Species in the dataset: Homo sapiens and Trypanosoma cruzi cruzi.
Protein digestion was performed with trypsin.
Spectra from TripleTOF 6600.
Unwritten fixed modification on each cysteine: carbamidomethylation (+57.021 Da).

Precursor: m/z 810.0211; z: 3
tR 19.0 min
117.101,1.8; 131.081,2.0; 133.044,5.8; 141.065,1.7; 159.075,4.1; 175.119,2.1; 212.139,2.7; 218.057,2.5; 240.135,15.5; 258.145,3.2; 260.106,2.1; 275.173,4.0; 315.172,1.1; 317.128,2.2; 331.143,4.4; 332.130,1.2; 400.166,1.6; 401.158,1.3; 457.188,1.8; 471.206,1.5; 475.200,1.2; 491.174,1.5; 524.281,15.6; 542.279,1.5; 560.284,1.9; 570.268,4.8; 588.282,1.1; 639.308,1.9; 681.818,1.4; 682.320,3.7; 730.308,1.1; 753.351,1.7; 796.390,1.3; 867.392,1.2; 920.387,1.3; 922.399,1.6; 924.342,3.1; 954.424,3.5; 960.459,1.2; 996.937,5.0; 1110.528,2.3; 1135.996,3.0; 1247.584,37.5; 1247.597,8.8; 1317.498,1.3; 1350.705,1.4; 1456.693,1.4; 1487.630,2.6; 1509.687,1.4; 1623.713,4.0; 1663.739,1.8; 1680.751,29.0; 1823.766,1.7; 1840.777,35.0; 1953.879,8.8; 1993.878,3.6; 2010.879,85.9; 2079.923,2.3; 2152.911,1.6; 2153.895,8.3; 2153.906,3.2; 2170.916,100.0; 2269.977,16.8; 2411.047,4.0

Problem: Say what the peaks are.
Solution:
  175.119 y1+ +R
  524.281 y4+ +FTT
  639.308 y5+ +D
  753.351 y6+ +N
  867.392 y7+ +N
  954.424 y8+ +S
  1110.528 y9+ +R
  1247.584 y10+ +H
  681.818 y11++ +D
  1509.687 y12+ +F
  1623.713 y13+ +N
  1680.751 y14+ +G
  1840.777 y15+ +C
  1953.879 y16+ +L
  2010.879 y17+ +G
  2170.916 y18+ +C
  2269.977 y19+ +V
  159.075 b2+ +GT
  258.145 b3+ +V
  475.200 b5+ +CG
  588.282 b6+ +L
  2152.911 b19+
  1663.739 y14-NH3+
  1823.766 y15-NH3+
  1993.878 y17-NH3+
  996.937 y17-H2O++
  2153.895 y18-NH3+
  141.065 b2-H2O+
  240.135 b3-H2O+
  400.166 b4-H2O+
  457.188 b5-H2O+
  570.268 b6-H2O+
  730.308 b7-H2O+
  131.081 a2+
  560.284 a6+
  218.057 internal-CG
  260.106 internal-VC
  317.128 internal-VCG
  331.143 internal-CGL
  491.174 internal-CGLC
  133.044 C(cam) immonium
  2153.906 b19+ isotope

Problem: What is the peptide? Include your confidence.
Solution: GTVCGLCGNFDHRSNNDFTTR
Assignment confidence: secure, 99%
Runners-up: nothing close

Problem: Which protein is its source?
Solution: Mucin-2 (MUC2, Q02817, Homo sapiens), residues 986 to 1006.

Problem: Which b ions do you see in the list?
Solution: b2, b3, b5, b6 and b19.